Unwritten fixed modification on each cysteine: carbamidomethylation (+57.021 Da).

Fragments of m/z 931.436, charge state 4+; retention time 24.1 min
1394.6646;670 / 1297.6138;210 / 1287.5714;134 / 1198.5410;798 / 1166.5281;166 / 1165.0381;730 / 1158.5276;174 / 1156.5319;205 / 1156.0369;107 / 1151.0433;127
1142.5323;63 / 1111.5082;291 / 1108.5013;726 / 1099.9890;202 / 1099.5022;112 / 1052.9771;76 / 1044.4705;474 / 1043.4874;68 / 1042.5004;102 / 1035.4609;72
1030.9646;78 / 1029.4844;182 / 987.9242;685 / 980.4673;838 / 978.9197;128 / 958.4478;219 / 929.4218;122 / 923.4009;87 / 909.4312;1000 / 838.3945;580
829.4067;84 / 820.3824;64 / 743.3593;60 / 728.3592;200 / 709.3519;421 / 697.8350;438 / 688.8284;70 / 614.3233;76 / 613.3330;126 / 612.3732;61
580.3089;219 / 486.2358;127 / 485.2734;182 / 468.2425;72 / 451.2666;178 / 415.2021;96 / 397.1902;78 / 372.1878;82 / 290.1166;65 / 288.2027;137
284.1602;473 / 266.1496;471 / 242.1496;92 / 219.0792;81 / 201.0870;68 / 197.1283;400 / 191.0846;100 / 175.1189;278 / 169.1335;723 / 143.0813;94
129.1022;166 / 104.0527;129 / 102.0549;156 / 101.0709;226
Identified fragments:
| m/z | ion |
|---|---|
| 175.12 | y1 |
| 288.20 | y2 |
| 451.27 | y3 |
| 580.31 | y4 |
| 709.35 | y5 |
| 838.39 | y6 |
| 909.43 | y7 |
| 980.47 | y8 |
| 1111.51 | y9 |
| 1198.54 | y10 |
| 1297.61 | y11 |
| 1394.66 | y12 |
| 697.84 | y12++ |
| 372.19 | b3 |
| 485.27 | b4 |
| 613.33 | b6 |
| 728.36 | b7 |
| 829.41 | b8 |
| 415.20 | b8++ |
| 958.45 | b9 |
| 1029.48 | b10 |
| 1158.53 | b11 |
| 1287.57 | b12 |
| 923.40 | b17++ |
| 987.92 | b18++ |
| 1044.47 | b19++ |
| 1108.50 | b20++ |
| 1165.04 | b21++ |
| 820.38 | y6-H2O |
| 688.83 | y12-H2O++ |
| 468.24 | b4-NH3 |
| 978.92 | b18-H2O++ |
| 1035.46 | b19-H2O++ |
| 1099.99 | b20-NH3++ |
| 1156.04 | b21-H2O++ |
| 1156.53 | b21-NH3++ |
| 143.08 | int. AA |
| 169.13 | int. PV-CO |
| 191.08 | int. SM-CO |
| 197.13 | int. PV |
| 201.09 | int. EA |
| 219.08 | int. SM |
| 242.15 | int. IQ |
| 266.15 | int. PVS-H2O |
| 284.16 | int. PVS |
| 290.12 | int. SMA |
| 486.24 | int. PVSMA |
| 101.07 | imm(Q) |
| 102.05 | imm(E) |
| 104.05 | imm(M) |
Peptide matches:
1. KNEIGADTEAEEGEEDKEIQIPVSMAAEEEYLR 0.99
PTMs: none | Chemical formula: C156H248N40O63S | Intensity explained: 91% | Protein: DNA polymerase alpha-binding protein (CTF4, Q01454) | Location: 797-829 | Taxon: Saccharomyces cerevisiae | Residues the ladder does not order: K1-E3, G5-A6, G13-K17

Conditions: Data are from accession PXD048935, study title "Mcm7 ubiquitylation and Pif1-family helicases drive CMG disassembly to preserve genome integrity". Origin (species): Saccharomyces cerevisiae. Experimental condition: strain: W303 background; material: cell extract immunoprecipitate; time: mid S-phase; extract: IgG immunoprecipitation, gel lane cut into 40 slices. The proteins underwent trypsin digestion. The measurements were made on Orbitrap Exploris 480.